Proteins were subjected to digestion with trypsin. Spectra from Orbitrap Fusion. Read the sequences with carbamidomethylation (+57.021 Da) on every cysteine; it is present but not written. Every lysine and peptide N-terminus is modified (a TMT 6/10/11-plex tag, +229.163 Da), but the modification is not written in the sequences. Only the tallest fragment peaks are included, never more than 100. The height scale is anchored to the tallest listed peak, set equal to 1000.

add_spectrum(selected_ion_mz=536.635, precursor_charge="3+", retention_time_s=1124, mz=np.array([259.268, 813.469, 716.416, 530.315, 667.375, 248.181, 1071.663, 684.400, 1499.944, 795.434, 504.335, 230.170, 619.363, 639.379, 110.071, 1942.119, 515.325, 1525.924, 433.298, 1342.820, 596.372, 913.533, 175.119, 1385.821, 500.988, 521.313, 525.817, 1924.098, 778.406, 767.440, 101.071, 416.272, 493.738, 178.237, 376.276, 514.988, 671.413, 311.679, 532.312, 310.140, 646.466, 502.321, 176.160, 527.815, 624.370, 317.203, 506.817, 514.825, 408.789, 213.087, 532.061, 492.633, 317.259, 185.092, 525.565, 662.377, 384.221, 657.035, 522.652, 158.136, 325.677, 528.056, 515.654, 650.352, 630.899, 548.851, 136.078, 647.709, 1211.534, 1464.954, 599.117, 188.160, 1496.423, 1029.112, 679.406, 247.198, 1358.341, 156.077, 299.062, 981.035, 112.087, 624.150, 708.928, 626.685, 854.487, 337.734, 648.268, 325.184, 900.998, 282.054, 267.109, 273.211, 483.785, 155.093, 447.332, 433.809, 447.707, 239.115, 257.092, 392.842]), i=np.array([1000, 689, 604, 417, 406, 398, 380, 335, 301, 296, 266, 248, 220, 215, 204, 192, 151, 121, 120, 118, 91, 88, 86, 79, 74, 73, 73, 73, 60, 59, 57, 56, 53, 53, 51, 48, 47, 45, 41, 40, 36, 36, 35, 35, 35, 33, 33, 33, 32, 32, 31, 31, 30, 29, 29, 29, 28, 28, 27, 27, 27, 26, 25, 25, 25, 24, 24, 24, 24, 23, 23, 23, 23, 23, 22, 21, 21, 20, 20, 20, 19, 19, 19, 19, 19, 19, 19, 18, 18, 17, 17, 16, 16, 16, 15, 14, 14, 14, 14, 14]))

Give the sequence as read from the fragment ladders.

The uncharged mass of the precursor at m/z 536.635 (3+) is 1606.883 Da.

y ladder, read from the C-terminal end, beginning with water plus a proton (19.018):
y1 376.276: +357.258 = K(+229.16)
y2 433.298: +57.022 = G
y3 504.335: +71.037 = A
y4 619.363: +115.028 = D
y5 716.416: +97.053 = P
y6 813.469: +97.053 = P
MH+ - last y ion: 794.42 = residues not identified by this step

b ions read from the N-terminal end; the starting point is a proton (1.007):
b1 317.203: +316.196 = S with the terminal +229.16
b2 416.272: +99.069 = V
b3 530.315: +114.043 = N
b4 667.375: +137.060 = H
b5 795.434: +128.059 = Q

Answer: the peptide is SVNHQPPDAGK, with calculated mass 1606.883 Da.

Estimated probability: 0.99
Fragment annotation: 813.47 -> y6+, 716.42 -> y5+, 530.32 -> b3+, 667.38 -> b4+, 795.43 -> b5+, 504.34 -> y3+, 230.17 -> cleaved tag, 619.36 -> y4+, 639.38 -> a4+, 110.07 -> Imm-H, 433.30 -> y2+, 778.41 -> b5-NH3+, 767.44 -> a5+, 101.07 -> Imm-Q, 416.27 -> b2+, 376.28 -> y1+, 310.14 -> int. PPD, 502.32 -> a3+, 317.20 -> b1+, 325.68 -> b4-NH3++, 650.35 -> b4-NH3+, 325.18 -> b4-H2O++